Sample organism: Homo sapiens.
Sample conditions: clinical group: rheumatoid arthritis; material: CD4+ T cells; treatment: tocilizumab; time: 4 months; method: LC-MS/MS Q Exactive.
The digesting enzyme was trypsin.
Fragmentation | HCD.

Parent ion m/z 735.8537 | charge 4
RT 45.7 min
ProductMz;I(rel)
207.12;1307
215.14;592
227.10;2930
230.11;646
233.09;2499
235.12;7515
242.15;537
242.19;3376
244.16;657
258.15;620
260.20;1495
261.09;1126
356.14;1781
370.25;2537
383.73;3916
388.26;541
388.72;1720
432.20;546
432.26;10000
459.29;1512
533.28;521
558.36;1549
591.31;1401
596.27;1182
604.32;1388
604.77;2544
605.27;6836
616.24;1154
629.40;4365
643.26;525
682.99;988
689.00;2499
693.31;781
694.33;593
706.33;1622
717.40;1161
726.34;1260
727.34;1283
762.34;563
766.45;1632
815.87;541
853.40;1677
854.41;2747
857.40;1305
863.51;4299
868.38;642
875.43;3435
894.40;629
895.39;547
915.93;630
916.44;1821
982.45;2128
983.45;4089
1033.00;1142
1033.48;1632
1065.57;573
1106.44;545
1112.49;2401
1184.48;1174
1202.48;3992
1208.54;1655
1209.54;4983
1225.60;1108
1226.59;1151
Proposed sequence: LKQTMASDPHSLEEFC(cam)SDPHAVAGALK picked at isotope +1
Estimated confidence: 90%
PTMs: carbamidomethylation on C16 | Molecular formula: C126H199N35O42S2 | Observed mass: 2939.386 Da (M+1 peak) | Residues whose order the peaks leave open: L1-K2, T4-S7, P9-H10, S11-L12, E13-F15, S17-D18, G24-A25, L26-K27
Explained peaks:
y9++ 432.26
y7 629.40
y9 863.51
y8++ 383.73
b8 875.43
b2 242.19
b3 370.25
y19+++ 689.00
y8 766.45
y6 558.36
y5 459.29
y2 260.20
y20+++ 727.34
y19++ 1033.00
y12 1225.60
y17++ 915.93
y11 1065.57
y4 388.26
y15++ 815.87
internal AVA 242.15
y11++ 533.28